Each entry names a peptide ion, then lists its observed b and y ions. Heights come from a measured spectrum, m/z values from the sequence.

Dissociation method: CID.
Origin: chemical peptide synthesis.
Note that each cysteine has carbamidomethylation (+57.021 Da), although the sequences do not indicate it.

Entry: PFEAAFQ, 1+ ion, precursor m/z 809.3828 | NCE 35
245.128 5 b2
294.145 4 y2
365.182 1 y3
374.171 27 b3
436.219 4 y4
445.208 24 b4
516.245 46 b5
565.262 7 y5
663.314 100 b6

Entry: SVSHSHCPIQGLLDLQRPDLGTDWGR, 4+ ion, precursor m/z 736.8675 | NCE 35
398.164 7 b7++
411.199 2 b4
418.220 21 y3
446.690 8 b8++
503.232 30 b9++
508.743 2 y9++
511.249 4 b14+++
547.950 2 y14+++
567.261 46 b10++
586.794 10 y10++
591.630 1 b16+++
595.772 26 b11++
634.294 2 y5
635.290 9 b6
643.664 6 b17+++
647.338 5 y17+++
650.823 10 y11++
652.314 40 b12++
676.014 2 b18+++
685.032 2 y18+++
691.316 7 y6
707.365 28 y12++
708.856 21 b13++
714.357 8 b19+++
717.383 17 y19+++
752.051 2 b20+++
764.879 21 y13++
766.370 21 b14++
771.059 15 b21+++
795.320 19 b7
804.400 10 y7
816.413 3 y21+++
821.421 61 y14++
822.912 23 b15++
843.083 9 b23+++
845.424 7 y22+++
877.963 20 y15++
886.941 4 b16++
891.110 7 y23+++
892.373 2 b8
905.110 2 b24+++
906.474 100 y16++
920.121 30 y24+++
953.144 2 y25+++
964.992 4 b17++
970.503 58 y17++
1005.457 8 b9
1016.480 3 y9
1027.045 3 y18++
1071.031 2 b19++
1075.571 8 y19++
1156.084 1 b21++

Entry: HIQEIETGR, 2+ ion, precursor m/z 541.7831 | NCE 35
175.119 1 y1
232.140 2 y2
251.150 32 b2
333.188 9 y3
379.209 2 b3
462.231 8 y4
473.254 3 y8++
508.251 6 b4
575.315 10 y5
621.336 5 b5
704.357 17 y6
750.378 8 b6
832.416 100 y7
851.426 2 b7
945.500 17 y8

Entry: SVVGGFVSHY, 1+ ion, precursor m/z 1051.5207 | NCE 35
319.140 8 y2
406.172 27 y3
505.241 14 y4
547.287 7 b6
646.356 7 b7
652.309 9 y5
709.330 13 y6
733.388 6 b8
766.352 52 y7
865.420 44 y8
870.447 100 b9
964.489 2 y9

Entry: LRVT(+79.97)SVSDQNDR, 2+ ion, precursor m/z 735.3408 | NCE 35
270.192 8 b2
290.146 2 y2
367.657 1 y6++
369.261 5 b3
404.189 3 y3
532.247 93 y4
533.750 17 b9++
550.275 14 b4
551.214 5 y9++
590.772 1 b10++
600.748 2 y10++
637.307 5 b5
647.274 10 y5
648.285 4 b11++
678.799 16 y11++
823.407 3 b7
833.375 15 y7
920.407 100 y8
938.434 49 b8
1066.493 4 b9
1101.421 2 y9
1180.536 3 b10
1200.489 4 y10
1295.563 12 b11

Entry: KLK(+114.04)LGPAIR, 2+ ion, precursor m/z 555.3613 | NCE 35
175.119 11 y1
228.650 7 y4++
242.186 7 b2
257.161 1 y5++
288.203 3 y2
299.208 2 b4++
313.703 2 y6++
327.719 4 b5++
359.240 3 y3
376.245 2 b6++
411.763 2 b7++
434.772 28 y7++
456.293 29 y4
468.305 6 b8++
484.324 32 b3
491.314 67 y8++
513.314 100 y5
597.408 32 b4
626.398 100 y6
654.430 12 b5
751.482 1 b6
822.520 4 b7
868.536 66 y7
935.604 20 b8
981.620 42 y8